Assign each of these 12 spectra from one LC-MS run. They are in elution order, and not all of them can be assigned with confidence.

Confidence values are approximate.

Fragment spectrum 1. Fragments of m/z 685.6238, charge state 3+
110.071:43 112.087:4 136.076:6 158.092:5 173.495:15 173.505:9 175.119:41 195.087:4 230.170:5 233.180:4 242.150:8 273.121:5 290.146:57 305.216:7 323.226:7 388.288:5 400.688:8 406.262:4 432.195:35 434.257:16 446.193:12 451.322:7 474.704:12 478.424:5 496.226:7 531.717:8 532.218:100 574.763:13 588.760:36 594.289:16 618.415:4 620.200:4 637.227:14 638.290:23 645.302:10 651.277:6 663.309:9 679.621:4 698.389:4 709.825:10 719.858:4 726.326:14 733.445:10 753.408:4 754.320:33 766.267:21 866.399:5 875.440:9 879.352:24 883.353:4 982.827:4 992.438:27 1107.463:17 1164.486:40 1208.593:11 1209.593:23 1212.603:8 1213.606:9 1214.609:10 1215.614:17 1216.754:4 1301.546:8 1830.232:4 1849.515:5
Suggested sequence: unidentified

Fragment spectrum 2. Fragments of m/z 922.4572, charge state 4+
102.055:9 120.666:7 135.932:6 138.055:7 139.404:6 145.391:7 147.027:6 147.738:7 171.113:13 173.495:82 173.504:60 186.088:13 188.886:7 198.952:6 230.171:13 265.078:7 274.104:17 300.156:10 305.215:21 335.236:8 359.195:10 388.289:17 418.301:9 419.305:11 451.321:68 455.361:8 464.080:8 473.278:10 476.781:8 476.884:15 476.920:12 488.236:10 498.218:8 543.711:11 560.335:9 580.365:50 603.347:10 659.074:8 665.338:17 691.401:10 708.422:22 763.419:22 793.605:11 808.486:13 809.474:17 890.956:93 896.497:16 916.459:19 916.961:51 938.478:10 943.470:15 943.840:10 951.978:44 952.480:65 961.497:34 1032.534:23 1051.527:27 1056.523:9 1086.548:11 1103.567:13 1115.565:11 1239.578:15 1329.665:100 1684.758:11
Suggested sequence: [+304.2071]-LESEMETDC[+57.0215]K[+304.2071]APTAGSGQEC[+57.0215]STQEK[+304.2071] at M+1
Match probability: 0.98
Peak annotations:
y1 +K[+304.2071]: 451.32
y2 +E: 580.37
y3 +Q: 708.42
y4 +T: 809.47
y5 +S: 896.50
b1 +[+304.2071]-L: 418.30
b4 +ESE: 763.42
b8: 1239.58
b10²⁺ +C[+57.0215]K[+304.2071]: 916.46
b11²⁺ +A: 951.98
b14²⁺ +PTA: 1086.55
y3-NH3: 691.40
b11-NH3²⁺: 943.47
E immonium: 102.06
intact tag: 305.22
b10²⁺ iso1: 916.96
b11²⁺ iso1: 952.48

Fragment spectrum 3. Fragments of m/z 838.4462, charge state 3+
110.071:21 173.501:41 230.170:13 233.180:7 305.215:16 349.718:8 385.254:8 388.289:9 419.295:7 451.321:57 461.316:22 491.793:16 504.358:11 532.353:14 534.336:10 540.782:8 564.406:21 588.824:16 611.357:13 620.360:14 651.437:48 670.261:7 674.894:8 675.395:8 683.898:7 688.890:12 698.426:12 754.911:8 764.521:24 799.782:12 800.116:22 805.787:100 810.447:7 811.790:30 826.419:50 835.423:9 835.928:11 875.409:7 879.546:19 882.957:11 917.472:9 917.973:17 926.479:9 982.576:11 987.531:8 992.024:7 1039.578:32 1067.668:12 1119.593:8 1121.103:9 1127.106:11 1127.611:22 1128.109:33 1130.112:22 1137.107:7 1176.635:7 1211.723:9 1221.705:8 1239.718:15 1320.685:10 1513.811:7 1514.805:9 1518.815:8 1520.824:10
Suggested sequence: [+304.2071]-RAPS[+79.9663]VANIGSHC[+57.0215]DLSLK[+304.2071]
Match probability: 0.98
Peak annotations:
y1 +K[+304.2071]: 451.32
y2 +L: 564.41
y3 +S: 651.44
y4 +L: 764.52
y5 +D: 879.55
y6 +C[+57.0215]: 1039.58
y7 +H: 1176.64
y7²⁺: 588.82
y9 +GS: 1320.69
b1 +[+304.2071]-R: 461.32
b2 +A: 532.35
b7²⁺: 540.78
b13²⁺: 875.41
b4-H3PO4: 698.43
b4-H3PO4²⁺: 349.72
b7-H3PO4: 982.58
b7-H3PO4²⁺: 491.79
b10-H3PO4: 1239.72
b10-H3PO4²⁺: 620.36
b11-H3PO4²⁺: 688.89
b13-H3PO4²⁺: 826.42
b14-H3PO4²⁺: 882.96
b15-H3PO4²⁺: 926.48
a2: 504.36
parent-H3PO4³⁺: 805.79
H immonium: 110.07
intact tag: 305.22

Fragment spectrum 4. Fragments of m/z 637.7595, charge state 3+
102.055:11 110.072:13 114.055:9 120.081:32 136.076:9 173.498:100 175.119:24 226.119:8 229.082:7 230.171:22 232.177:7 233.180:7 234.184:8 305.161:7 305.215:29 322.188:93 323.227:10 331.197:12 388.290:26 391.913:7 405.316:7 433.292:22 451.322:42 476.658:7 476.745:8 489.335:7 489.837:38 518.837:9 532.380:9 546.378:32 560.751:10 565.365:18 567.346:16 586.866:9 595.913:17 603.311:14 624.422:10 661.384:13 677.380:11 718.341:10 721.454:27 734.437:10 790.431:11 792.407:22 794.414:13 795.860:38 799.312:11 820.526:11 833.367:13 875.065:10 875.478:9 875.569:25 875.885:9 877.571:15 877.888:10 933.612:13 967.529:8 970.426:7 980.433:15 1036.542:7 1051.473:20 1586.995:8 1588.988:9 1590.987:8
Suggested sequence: [+304.2071]-K[+304.2071]QLIVGVNK[+304.2071]
Match probability: 0.99
Peak annotations:
y1 +K[+304.2071]: 451.32
y2 +N: 565.37
y4 +GV: 721.45
y5 +V: 820.53
y6 +I: 933.61
b2²⁺ +[+304.2071]-K[+304.2071]Q: 433.29
b3²⁺ +L: 489.84
b4²⁺ +I: 546.38
b5²⁺ +V: 595.91
b6²⁺ +G: 624.42
intact tag: 305.22

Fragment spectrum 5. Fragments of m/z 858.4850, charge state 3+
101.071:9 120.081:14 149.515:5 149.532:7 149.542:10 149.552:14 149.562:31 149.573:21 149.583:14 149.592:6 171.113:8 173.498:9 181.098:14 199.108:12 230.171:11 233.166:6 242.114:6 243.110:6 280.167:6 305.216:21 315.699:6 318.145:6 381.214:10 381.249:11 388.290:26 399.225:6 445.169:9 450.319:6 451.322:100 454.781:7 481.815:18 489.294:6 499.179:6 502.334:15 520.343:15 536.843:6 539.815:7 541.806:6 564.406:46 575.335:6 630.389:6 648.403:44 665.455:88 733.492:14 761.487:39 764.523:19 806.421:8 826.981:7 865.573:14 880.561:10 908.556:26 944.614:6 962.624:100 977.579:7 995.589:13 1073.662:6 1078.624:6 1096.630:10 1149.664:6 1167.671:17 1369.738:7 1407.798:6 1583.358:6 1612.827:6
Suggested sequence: K[+304.2071]SQIFSTASDNQPTVTIK[+304.2071]
Match probability: 0.99
Peak annotations:
y1 +K[+304.2071]: 451.32
y2 +I: 564.41
y3 +T: 665.46
y4 +V: 764.52
y5 +T: 865.57
y6 +P: 962.62
y6²⁺: 481.82
b2 +K[+304.2071]S: 520.34
b3 +Q: 648.40
b4 +I: 761.49
b4²⁺: 381.25
b5 +F: 908.56
b5²⁺: 454.78
b6 +S: 995.59
b7 +T: 1096.63
b8 +A: 1167.67
b10 +SD: 1369.74
b12²⁺ +NQ: 806.42
y6-H2O: 944.61
y7-NH3: 1073.66
y7-H2O²⁺: 536.84
b2-H2O: 502.33
b3-H2O: 630.39
b3-H2O²⁺: 315.70
b6-H2O: 977.58
b6-H2O²⁺: 489.29
b7-H2O: 1078.62
b7-H2O²⁺: 539.82
b8-H2O: 1149.66
b8-H2O²⁺: 575.34
a4: 733.49
a5: 880.56
internal-PT-CO: 171.11
internal-PT-H2O: 181.10
internal-PT: 199.11
internal-NQ: 243.11
internal-PTVT: 399.23
internal-SDNQ: 445.17
Q immonium: 101.07
F immonium: 120.08
intact tag: 305.22

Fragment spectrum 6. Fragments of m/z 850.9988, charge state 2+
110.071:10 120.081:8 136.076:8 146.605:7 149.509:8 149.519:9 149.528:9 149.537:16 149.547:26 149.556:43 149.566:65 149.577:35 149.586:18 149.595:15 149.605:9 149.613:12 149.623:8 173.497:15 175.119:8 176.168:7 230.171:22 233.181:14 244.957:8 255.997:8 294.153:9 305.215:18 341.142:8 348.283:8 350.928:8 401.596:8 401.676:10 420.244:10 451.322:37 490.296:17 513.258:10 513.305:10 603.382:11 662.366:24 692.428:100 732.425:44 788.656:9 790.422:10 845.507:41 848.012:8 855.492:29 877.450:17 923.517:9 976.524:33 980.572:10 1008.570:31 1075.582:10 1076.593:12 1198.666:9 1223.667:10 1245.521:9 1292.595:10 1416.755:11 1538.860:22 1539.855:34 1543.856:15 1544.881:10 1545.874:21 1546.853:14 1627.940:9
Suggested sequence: [+304.2071]-GAGIEIYPGSK[+304.2071] at M+1
Match probability: 0.99
Peak annotations:
y1 +K[+304.2071]: 451.32
y4 +PGS: 692.43
y5 +Y: 855.49
b3 +[+304.2071]-GAG: 490.30
b4 +I: 603.38
b5 +E: 732.43
b6 +I: 845.51
b7 +Y: 1008.57
a7: 980.57
Y immonium: 136.08
intact tag: 305.22

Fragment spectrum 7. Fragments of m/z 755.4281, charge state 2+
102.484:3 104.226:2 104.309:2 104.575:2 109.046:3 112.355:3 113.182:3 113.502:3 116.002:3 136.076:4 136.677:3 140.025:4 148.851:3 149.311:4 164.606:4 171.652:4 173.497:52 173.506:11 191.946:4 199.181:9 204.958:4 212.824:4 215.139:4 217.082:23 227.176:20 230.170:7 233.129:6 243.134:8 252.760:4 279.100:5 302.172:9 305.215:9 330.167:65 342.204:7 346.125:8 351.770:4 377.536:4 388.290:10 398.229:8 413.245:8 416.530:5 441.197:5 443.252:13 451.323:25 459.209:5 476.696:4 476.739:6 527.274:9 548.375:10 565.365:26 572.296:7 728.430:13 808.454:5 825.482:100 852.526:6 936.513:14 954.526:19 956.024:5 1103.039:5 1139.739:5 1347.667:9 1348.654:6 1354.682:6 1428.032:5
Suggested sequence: TDLLLEPYNK[+304.2071]
Match probability: 0.99
Peak annotations:
y1 +K[+304.2071]: 451.32
y2 +N: 565.37
y3 +Y: 728.43
y4 +P: 825.48
y5 +E: 954.53
b2 +TD: 217.08
b3 +L: 330.17
b4 +L: 443.25
y4-NH3: 808.45
y5-H2O: 936.51
a3: 302.17
internal-LL-CO: 199.18
internal-LE-CO: 215.14
internal-LL: 227.18
internal-LE: 243.13
internal-DLL: 342.20
Y immonium: 136.08
intact tag: 305.22

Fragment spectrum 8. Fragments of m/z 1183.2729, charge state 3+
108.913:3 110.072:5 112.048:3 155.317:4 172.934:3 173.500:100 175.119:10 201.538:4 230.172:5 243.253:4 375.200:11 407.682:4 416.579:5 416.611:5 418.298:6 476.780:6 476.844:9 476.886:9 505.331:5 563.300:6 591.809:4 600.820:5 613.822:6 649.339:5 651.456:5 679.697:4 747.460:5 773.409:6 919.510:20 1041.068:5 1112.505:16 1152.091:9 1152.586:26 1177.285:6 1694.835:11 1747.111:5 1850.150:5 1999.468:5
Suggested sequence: [+304.2071]-LSLEGDHSTPPSAYGSVK[+304.2071]PYTNFDAER at M+1
Match probability: 0.90
Peak annotations:
y1 +R: 175.12
y3 +AE: 375.20
y9: 1112.51
y18²⁺: 1152.09
b1 +[+304.2071]-L: 418.30
b2 +S: 505.33
b4 +LE: 747.46
b6 +GD: 919.51
b8-H2O²⁺: 563.30
b9-H2O²⁺: 613.82
H immonium: 110.07
y18²⁺ iso1: 1152.59

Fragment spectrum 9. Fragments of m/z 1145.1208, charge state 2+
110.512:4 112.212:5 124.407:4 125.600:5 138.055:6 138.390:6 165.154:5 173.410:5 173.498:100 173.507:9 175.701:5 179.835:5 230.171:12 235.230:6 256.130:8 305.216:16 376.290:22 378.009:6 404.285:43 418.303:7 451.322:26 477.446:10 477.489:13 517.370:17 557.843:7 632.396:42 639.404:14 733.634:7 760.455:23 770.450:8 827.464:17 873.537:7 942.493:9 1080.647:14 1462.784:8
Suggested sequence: [+304.2071]-VIN[+0.9840]QILTEMDGMSTK[+304.2071]
Match probability: 0.98
Peak annotations:
y1 +K[+304.2071]: 451.32
y3 +ST: 639.40
y4 +M: 770.45
y5 +G: 827.46
y6 +D: 942.49
b1 +[+304.2071]-V: 404.29
b2 +I: 517.37
b3 +N[+0.9840]: 632.40
b4 +Q: 760.46
b5 +I: 873.54
b10: 1462.78
a1: 376.29
intact tag: 305.22

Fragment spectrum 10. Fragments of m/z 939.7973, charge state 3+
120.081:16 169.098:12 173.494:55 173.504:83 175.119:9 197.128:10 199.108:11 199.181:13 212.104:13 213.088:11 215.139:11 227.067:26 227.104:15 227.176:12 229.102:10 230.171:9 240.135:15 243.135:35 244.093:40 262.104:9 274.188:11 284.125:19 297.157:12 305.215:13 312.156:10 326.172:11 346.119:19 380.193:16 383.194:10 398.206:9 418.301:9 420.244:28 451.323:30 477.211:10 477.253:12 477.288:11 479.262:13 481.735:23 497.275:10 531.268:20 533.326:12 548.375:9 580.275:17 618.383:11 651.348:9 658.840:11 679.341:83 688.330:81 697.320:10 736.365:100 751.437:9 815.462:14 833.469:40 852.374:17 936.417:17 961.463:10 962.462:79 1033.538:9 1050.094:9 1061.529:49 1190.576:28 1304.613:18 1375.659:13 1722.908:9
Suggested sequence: [+304.2071]-DC[+57.0215]VGPEVENAC[+57.0215]ANPAAGTVILLEN
Match probability: 0.90
Peak annotations:
y2 +EN: 262.10
b1 +[+304.2071]-D: 420.24
b2 +C[+57.0215]: 580.28
b3 +V: 679.34
b4 +G: 736.37
b6 +PE: 962.46
b7 +V: 1061.53
b8 +E: 1190.58
b9 +N: 1304.61
b10 +A: 1375.66
y2-H2O: 244.09
a3: 651.35
a7: 1033.54
internal-PAA: 240.14
internal-GPE: 284.13
internal-PAAG: 297.16
internal-PEV: 326.17
internal-NAC[+57.0215]: 346.12
internal-VGPE: 383.19
internal-PAAGT: 398.21
internal-PAAGTV: 497.28
intact tag: 305.22

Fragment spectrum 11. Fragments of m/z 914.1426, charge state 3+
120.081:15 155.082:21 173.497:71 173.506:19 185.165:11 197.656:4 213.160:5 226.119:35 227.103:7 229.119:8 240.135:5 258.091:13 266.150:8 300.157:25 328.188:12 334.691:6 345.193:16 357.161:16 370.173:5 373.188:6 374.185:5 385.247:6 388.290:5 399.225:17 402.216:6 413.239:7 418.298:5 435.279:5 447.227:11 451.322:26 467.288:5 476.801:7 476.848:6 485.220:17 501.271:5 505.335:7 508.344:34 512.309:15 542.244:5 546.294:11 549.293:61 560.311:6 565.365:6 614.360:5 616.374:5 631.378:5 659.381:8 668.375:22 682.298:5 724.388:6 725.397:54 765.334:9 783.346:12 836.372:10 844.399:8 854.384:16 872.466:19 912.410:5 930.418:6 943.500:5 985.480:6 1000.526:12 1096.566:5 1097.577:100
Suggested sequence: VLDALFPC[+57.0215]VQGGTTAIPGAFGC[+57.0215]GK[+304.2071]
Match probability: 0.99
Peak annotations:
y1 +K[+304.2071]: 451.32
y2 +G: 508.34
y3 +C[+57.0215]: 668.38
y3²⁺: 334.69
y4 +G: 725.40
y5 +F: 872.47
y6 +A: 943.50
y7 +G: 1000.53
y8 +P: 1097.58
y8²⁺: 549.29
b2 +VL: 213.16
b3 +D: 328.19
b4 +A: 399.23
b5 +L: 512.31
b6 +F: 659.38
a2: 185.17
internal-PG: 155.08
internal-PGA: 226.12
internal-LD: 229.12
internal-PC[+57.0215]: 258.09
internal-LDA: 300.16
internal-PC[+57.0215]V: 357.16
internal-PGAF: 373.19
internal-LDAL: 413.24
internal-DALF: 447.23
internal-PC[+57.0215]VQ: 485.22
internal-PC[+57.0215]VQG: 542.24
F immonium: 120.08

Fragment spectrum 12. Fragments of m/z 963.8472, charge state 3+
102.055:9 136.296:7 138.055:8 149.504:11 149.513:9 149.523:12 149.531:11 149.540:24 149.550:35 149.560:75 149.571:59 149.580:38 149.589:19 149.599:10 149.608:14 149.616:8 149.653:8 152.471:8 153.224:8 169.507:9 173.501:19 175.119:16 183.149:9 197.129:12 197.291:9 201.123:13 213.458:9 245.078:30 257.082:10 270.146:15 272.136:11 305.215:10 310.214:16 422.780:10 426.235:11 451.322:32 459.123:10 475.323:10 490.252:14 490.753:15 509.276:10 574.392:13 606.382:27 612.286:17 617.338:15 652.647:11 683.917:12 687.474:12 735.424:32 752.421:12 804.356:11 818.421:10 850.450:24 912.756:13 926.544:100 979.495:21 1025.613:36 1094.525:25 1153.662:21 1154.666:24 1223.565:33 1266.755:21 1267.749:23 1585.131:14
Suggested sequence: [+304.2071]-TSIEDQ[+0.9840]DELSSLLQVPLVAGTVNR
Match probability: 0.99
Peak annotations:
y1 +R: 175.12
y6: 617.34
y9 +PLV: 926.54
y10 +V: 1025.61
y11 +Q: 1153.66
y12 +L: 1266.76
b3 +[+304.2071]-TSI: 606.38
b4 +E: 735.42
b5 +D: 850.45
b6 +Q[+0.9840]: 979.50
b7 +D: 1094.53
b8 +E: 1223.57
y2-NH3: 272.14
internal-VPL: 310.21
E immonium: 102.06
intact tag: 305.22
y11 iso1: 1154.67
y12 iso1: 1267.75

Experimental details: Organism of origin: Mus musculus. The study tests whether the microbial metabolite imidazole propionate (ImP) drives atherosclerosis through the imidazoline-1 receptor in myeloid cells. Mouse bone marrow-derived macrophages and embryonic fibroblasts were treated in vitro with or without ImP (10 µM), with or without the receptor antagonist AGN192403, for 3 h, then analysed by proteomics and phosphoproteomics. Digestion of the proteins employed trypsin. Instrument = Orbitrap Fusion; fragmentation = HCD.